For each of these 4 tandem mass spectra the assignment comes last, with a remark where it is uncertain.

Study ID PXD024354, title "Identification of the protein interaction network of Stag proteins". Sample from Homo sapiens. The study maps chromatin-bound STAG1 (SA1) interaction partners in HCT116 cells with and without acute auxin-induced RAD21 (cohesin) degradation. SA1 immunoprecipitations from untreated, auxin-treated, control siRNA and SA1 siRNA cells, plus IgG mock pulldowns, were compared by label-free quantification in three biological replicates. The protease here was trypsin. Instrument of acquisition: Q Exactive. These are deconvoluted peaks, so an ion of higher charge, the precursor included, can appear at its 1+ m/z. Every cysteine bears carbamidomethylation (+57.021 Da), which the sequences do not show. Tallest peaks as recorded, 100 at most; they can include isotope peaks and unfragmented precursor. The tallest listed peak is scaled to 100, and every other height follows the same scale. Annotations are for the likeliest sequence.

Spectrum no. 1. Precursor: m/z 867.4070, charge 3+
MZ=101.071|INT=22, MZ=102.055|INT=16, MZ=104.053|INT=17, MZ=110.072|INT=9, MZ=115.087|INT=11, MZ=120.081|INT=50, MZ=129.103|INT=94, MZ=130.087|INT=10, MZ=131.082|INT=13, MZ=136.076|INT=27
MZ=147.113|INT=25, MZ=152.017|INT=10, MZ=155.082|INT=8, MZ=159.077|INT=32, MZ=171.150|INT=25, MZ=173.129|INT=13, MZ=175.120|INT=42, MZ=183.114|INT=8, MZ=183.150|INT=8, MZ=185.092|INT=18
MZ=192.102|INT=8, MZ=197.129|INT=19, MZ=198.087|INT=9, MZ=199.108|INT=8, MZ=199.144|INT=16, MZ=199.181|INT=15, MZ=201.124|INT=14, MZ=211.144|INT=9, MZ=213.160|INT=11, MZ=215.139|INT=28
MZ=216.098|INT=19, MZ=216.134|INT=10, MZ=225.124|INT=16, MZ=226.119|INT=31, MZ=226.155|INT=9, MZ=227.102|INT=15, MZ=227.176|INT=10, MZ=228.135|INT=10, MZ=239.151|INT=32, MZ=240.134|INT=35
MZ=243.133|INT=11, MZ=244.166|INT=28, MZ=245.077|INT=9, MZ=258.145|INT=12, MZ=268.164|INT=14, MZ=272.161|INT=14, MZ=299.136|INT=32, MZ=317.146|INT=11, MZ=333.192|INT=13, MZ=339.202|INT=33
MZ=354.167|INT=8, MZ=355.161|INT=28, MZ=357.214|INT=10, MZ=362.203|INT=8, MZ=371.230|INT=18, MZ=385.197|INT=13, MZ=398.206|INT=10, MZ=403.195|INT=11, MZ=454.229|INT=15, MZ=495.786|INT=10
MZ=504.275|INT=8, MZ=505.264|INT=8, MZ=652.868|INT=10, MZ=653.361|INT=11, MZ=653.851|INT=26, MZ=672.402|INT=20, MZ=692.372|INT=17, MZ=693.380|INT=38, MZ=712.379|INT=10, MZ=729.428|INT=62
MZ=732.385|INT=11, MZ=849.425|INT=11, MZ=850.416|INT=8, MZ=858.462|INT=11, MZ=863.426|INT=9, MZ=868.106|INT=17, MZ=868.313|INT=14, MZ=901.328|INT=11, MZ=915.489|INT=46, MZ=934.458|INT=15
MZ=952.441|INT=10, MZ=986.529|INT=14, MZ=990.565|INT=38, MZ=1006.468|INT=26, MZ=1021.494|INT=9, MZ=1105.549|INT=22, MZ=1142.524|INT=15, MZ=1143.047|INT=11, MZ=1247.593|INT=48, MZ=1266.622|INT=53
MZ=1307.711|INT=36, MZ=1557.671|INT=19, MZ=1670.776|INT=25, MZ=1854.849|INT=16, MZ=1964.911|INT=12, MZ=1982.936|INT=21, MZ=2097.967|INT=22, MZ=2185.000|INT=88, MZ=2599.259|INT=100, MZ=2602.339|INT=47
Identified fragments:
mz,ion
101.07,Imm-Q
102.06,Imm-E
120.08,Imm-F
131.08,a2
159.08,b2
175.12,y1
198.09,b3-H2O
216.10,b3
240.13,int GTV-H2O
258.15,int GTV
299.14,b4-H2O
317.15,b4
398.21,b5-H2O
672.40,y6
729.43,y7
858.46,y8
915.49,y9
986.53,y10
1142.52,y22++
1557.67,y15
1670.78,y16
1854.85,y18
1964.91,y19-H2O
1982.94,y19
2097.97,y20
2185.00,y21
Proposed peptide: TGGTVSDQALLFGDDDAGEGPSSLIR + a sodium ion in place of a proton (+21.982 Da) (site open) [90%]

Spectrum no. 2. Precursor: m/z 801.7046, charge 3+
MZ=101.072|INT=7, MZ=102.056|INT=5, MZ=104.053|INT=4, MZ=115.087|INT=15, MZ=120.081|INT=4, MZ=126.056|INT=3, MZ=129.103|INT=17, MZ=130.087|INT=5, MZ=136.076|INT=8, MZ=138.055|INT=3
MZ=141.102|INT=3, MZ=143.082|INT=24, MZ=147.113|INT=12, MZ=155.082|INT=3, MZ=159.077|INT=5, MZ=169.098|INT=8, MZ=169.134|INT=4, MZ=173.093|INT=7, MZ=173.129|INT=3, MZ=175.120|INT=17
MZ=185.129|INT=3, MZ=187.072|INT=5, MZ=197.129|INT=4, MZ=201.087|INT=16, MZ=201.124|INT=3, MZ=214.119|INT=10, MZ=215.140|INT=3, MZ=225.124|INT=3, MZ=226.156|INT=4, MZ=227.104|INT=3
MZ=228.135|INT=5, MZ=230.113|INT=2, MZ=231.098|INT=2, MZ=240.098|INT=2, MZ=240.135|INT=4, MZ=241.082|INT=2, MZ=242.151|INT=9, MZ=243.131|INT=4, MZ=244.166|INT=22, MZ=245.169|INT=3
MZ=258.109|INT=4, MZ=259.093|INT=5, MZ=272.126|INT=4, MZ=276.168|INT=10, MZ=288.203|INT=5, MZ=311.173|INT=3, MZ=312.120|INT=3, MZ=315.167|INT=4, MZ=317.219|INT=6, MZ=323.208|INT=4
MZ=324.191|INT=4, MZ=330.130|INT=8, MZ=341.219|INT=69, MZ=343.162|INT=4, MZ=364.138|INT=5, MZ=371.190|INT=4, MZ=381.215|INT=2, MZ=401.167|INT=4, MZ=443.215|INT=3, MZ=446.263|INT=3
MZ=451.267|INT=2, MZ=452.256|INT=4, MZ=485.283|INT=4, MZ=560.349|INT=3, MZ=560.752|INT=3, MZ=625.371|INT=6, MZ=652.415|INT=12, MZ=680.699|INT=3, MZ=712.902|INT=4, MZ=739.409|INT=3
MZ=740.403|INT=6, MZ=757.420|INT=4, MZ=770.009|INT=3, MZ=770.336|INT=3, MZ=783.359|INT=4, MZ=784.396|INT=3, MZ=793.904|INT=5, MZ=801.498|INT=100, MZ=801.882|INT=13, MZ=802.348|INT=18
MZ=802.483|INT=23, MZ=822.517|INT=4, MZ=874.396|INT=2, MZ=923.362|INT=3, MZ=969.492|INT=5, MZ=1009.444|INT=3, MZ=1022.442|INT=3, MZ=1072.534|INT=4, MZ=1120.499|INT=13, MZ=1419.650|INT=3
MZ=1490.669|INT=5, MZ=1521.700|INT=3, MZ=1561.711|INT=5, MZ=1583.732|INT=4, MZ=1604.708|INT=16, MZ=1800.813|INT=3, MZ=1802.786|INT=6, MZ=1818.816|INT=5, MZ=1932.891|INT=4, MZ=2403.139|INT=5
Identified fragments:
mz,ion
101.07,Imm-Q
102.06,Imm-E
115.09,a2
129.10,y1-H2O
130.09,y1-NH3
143.08,b2
147.11,y1
214.12,b3
226.16,y2-H2O
230.11,int GAT
244.17,y2
245.17,y2 isotope
272.13,int AAE
276.17,y5-NH3++
312.12,int AEE-H2O
315.17,a4
323.21,y3-H2O
324.19,y3-NH3
330.13,int AEE
341.22,y3
343.16,b4
371.19,int ELQ
401.17,int AAEE
443.22,int AEEL
451.27,y4-H2O
452.26,y4-NH3
625.37,y6
739.41,y7
969.49,y9
1419.65,y15
1490.67,y16
1561.71,y17
1800.81,y19-H2O
1818.82,y19
Proposed peptide: AAAEELQEAAGAGDGATENGVQPPK + a sodium ion in place of a proton (+21.982 Da) (site open) [90%]

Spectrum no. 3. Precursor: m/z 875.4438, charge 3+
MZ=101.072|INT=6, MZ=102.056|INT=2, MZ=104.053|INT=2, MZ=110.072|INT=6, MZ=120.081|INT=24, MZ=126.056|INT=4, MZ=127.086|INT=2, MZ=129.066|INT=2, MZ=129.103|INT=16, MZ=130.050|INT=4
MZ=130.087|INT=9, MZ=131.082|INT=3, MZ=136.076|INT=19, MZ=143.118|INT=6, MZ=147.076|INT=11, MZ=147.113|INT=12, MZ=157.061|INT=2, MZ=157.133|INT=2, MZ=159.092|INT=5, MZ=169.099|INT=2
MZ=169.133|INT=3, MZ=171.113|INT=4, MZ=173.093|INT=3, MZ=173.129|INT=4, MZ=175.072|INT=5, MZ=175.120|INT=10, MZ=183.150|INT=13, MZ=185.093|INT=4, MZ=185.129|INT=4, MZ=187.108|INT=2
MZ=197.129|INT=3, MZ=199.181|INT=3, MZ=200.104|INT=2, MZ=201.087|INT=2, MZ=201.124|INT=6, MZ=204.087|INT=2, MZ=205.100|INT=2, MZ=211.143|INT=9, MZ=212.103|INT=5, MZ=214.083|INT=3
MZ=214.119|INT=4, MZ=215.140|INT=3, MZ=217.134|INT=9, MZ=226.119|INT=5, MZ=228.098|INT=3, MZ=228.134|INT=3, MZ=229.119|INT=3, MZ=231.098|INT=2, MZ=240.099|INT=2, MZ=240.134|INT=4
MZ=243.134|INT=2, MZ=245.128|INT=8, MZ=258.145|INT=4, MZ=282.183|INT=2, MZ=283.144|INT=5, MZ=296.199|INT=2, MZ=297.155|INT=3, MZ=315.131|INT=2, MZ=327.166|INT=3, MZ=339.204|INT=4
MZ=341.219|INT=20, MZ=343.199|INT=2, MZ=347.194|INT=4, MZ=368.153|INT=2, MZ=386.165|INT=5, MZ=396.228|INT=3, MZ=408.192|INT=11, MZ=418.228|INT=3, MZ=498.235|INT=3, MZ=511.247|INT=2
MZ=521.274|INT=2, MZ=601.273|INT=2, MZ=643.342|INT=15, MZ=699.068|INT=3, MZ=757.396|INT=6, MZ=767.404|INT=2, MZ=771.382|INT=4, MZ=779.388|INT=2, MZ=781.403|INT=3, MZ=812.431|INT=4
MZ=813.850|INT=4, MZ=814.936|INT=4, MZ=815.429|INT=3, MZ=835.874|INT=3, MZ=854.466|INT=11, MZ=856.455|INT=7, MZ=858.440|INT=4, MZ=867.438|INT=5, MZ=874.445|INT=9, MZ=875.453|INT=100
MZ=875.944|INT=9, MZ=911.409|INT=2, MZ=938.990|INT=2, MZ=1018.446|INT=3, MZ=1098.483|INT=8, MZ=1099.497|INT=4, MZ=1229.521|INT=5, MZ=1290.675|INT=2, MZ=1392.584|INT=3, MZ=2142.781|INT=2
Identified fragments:
mz,ion
101.07,Imm-Q
102.06,Imm-E
120.08,Imm-F
129.10,y1-H2O
130.09,y1-NH3
147.08,a2
147.11,y1
157.06,b2-H2O
175.07,b2
214.08,b3-H2O
258.15,y2-H2O
297.16,int PQA
315.13,b4-H2O
339.20,int PLQ
347.19,y3
386.17,b5-H2O
396.23,int PLQG
418.23,y4
643.34,y6
757.40,y7
814.94,y15++
856.46,y8
938.99,y17++
1290.68,y12
Proposed peptide: SSGTASSVAFTPLQGLEIVNPQAAEK with a sodium ion in place of a proton (+21.982 Da) (unlocalised) [40%]; alternatively another sequence or form [60%]

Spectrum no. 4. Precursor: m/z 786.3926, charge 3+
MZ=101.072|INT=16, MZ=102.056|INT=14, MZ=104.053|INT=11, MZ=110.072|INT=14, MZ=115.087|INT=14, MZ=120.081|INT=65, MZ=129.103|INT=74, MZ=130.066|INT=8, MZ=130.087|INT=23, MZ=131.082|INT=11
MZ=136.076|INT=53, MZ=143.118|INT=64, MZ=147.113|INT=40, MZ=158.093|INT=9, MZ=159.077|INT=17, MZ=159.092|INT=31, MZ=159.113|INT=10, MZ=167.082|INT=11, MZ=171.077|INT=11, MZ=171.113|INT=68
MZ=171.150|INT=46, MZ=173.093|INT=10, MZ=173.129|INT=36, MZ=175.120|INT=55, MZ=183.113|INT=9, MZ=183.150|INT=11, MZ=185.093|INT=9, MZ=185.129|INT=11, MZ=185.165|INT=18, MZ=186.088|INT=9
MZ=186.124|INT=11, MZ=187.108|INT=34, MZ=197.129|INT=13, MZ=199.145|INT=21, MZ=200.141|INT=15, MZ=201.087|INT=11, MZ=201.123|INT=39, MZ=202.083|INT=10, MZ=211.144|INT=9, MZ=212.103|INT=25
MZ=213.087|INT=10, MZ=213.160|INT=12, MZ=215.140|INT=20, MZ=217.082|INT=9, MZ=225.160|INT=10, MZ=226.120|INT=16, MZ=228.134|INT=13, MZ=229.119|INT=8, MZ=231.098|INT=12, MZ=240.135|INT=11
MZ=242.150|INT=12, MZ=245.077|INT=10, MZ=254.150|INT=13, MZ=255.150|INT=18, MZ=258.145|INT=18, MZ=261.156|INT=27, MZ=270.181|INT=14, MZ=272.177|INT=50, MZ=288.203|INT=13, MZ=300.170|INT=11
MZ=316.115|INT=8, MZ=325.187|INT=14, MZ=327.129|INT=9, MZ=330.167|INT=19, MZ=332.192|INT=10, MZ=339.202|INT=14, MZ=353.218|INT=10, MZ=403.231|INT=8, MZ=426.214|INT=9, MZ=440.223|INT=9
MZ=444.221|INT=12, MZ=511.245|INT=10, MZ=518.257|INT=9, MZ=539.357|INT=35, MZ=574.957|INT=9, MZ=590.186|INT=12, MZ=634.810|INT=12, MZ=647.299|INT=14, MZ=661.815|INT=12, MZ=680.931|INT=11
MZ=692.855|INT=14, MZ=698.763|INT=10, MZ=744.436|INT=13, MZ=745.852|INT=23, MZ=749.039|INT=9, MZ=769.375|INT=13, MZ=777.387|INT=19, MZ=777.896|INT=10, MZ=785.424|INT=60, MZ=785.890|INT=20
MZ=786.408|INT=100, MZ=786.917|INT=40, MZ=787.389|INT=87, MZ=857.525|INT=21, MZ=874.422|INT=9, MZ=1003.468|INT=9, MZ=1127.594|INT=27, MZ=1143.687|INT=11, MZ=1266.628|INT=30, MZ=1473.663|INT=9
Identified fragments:
mz,ion
102.06,Imm-E
129.10,y1-H2O
130.09,y1-NH3
131.08,y2++
143.12,a2
147.11,y1
171.11,b2
261.16,y2
270.18,b3
332.19,y3
339.20,b4-H2O
403.23,y4
518.26,y5
647.30,y6
874.42,y8
1003.47,y9
Proposed peptide: AVVSLDPNLATSNAENLEDAANK selected as M+1 [98%]